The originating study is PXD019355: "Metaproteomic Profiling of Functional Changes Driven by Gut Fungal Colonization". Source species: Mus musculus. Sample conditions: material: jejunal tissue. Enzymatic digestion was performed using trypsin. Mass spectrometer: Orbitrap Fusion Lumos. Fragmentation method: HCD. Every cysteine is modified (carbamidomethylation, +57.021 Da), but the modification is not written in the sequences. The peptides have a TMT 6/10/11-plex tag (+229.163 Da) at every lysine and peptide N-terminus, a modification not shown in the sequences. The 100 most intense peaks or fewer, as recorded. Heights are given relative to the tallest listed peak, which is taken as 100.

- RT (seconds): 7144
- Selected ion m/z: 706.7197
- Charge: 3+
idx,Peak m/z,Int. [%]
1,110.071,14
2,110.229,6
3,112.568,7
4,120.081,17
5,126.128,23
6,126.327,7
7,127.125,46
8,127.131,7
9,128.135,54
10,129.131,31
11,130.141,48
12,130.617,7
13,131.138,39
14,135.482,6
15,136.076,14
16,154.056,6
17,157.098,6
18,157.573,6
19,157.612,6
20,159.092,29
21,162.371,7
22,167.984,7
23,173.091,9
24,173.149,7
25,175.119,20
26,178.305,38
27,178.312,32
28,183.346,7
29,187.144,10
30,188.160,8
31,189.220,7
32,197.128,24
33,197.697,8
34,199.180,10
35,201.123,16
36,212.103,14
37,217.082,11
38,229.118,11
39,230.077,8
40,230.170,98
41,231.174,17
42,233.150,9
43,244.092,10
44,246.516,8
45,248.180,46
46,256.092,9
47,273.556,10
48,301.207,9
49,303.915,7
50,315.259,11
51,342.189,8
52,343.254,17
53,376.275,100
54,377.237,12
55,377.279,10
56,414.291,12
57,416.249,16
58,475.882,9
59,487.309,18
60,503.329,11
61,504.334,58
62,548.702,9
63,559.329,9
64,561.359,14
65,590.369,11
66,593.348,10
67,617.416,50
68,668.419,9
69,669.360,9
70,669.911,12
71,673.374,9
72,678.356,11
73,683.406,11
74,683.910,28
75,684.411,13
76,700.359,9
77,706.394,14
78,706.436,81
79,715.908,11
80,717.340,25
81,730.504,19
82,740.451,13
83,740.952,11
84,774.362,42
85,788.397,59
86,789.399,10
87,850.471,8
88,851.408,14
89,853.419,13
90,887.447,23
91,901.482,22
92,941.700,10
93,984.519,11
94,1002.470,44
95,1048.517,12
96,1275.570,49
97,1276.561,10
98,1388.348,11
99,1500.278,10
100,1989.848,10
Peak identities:
376.28  y1
504.33  y2
617.42  y3
730.50  y4
416.25  b1
717.34  b4
774.36  b5
887.45  b6
1002.47  b7
1275.57  b10
487.31  y2-NH3
159.09  imm(W)
230.17  cleaved tag
126.13  reporter
127.13  reporter
127.13  reporter
128.14  reporter
129.13  reporter
130.14  reporter
131.14  reporter
231.17  cleaved tag iso1
377.28  y1 iso1
Suggested sequence: WADDGLDTGDLLLQK
Match confidence: 99%
Molecular formula: C89[13C]8H154N20[15N]2O30
Precursor mass error: -1.8 ppm
Bond coverage: 10 of 14
Source protein: Cytosolic 10-formyltetrahydrofolate dehydrogenase (Aldh1l1, Q8R0Y6)
Protein positions: 136-150
Organism: Mus musculus
Measured neutral mass: 2117.137 Da
Cleavage: one end was not made by the enzyme